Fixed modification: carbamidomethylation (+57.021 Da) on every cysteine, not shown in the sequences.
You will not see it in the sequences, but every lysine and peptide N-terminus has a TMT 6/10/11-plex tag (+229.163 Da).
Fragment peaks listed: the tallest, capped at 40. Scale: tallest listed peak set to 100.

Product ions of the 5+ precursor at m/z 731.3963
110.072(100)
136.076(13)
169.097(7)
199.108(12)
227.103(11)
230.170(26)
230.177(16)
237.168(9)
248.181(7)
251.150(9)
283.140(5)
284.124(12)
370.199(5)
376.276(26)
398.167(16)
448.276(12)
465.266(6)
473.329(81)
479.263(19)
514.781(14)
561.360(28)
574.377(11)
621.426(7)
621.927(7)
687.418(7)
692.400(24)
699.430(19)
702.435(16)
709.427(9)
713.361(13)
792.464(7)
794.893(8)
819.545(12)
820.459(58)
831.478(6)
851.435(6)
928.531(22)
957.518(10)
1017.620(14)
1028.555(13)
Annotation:
* 376.276 = y_1 +K
* 473.329 = y_2 +P
* 237.168 = y_2^2
* 574.377 = y_3 +T
* 702.435 = y_5 +GA
* 831.478 = y_6 +E
* 928.531 = y_7 +P
* 448.276 = b_2 +AF
* 561.360 = b_3 +L
* 692.400 = b_4 +M
* 820.459 = b_5 +Q
* 957.518 = b_6 +H
* 479.263 = b_6^2
* 1028.555 = b_7 +A
* 514.781 = b_7^2
* 713.361 = b_11^2
* 794.893 = b_12^2 +Y
* 851.435 = b_13^2 +L
* 792.464 = a_5
* 169.097 = internal AP
* 199.108 = internal TP
* 227.103 = internal PE
* 251.150 = internal HI
* 283.140 = internal PAN
* 284.124 = internal PEG
* 398.167 = internal PAND
* 110.072 = imm(H)
* 136.076 = imm(Y)
* 230.170 = whole tag
Putative peptide: AFLMQHAPANDYLVTSHIHLHVPEGATPK (very strong)
Mods: only the fixed ones
Intensity explained: 85%
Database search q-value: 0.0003
Taxon: Homo sapiens
Measured neutral mass: 3651.945 Da

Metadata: organism=Homo sapiens. Experimental condition: run type: fraction series; material: cells; fraction: 8. The digest was prepared with trypsin. The instrument was Q Exactive HF, and the fragmentation method was HCD.